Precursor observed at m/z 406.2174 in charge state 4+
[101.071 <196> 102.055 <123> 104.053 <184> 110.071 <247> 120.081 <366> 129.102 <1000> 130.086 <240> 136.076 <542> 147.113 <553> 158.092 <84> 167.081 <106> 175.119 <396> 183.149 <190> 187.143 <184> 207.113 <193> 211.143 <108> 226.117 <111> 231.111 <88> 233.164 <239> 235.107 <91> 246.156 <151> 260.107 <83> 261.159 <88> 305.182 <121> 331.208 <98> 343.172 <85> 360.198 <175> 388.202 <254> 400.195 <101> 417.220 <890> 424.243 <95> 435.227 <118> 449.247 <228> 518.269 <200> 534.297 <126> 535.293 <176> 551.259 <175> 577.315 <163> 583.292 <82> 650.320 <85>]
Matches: {"KNYKPIMQTTGNAR": "90%"}
Modifications: none | Chemical formula: C69H116N22O21S | Calculated monoisotopic mass: 1620.8406 Da | Precursor error: -0.1 ppm | Share of listed intensity explained: 40% | Protein match: Neutral cholesterol ester hydrolase 1 (Nceh1, Q8BLF1) | Protein's organism: Mus musculus | Residues whose order the peaks leave open: K1-K4, P5-T9
Peak annotations:
y1	175.119
y2	246.156
y3	360.198
y4	417.220
y5	518.269
b4	534.297
y1-17	158.092
y3-17	343.172
y4-17	400.195
b2-17	226.117
b3-18	388.202
immonium Q	101.071
immonium M	104.053
immonium Y	136.076

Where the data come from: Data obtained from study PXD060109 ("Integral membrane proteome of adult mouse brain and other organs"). Sample origin: Mus musculus. Experimental condition: genotype: wild type; material: kidney; extract: integral membrane fraction (carbonate-extracted); time: adult. The protein sample was treated with trypsin for digestion.